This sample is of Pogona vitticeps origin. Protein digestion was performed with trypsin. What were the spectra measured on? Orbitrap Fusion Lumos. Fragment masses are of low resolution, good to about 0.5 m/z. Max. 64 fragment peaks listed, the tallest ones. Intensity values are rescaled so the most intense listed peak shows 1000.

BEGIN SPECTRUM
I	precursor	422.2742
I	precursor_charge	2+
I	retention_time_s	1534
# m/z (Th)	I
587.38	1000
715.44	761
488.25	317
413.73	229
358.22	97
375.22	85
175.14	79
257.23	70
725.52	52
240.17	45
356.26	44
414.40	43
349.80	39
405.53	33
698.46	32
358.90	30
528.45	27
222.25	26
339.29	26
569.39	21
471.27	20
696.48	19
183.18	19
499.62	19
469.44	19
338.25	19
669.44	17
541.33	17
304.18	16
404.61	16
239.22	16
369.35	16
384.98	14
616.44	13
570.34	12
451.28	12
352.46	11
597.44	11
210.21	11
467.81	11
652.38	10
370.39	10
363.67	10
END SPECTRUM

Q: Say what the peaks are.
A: y1 = 175.14 | y3 = 375.22 | y4 = 488.25 | y5 = 587.38 | y6 = 715.44 | b2 = 257.23 | b3 = 356.26 | y4-17 = 471.27 | y5-18 = 569.39 | y6-17 = 698.46 | b2-17 = 240.17 | b3-17 = 339.29 | y3-17 or y6(2+) = 358.22

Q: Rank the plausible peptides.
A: KKVLAER (secure)

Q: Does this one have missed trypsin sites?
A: The count is 2, after K1 and K2.

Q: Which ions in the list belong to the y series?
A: y1, y3, y4, y5 and y6.

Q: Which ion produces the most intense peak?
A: mz=587.38; ion=y5; description=the last 5 residues (VLAER), charge 1+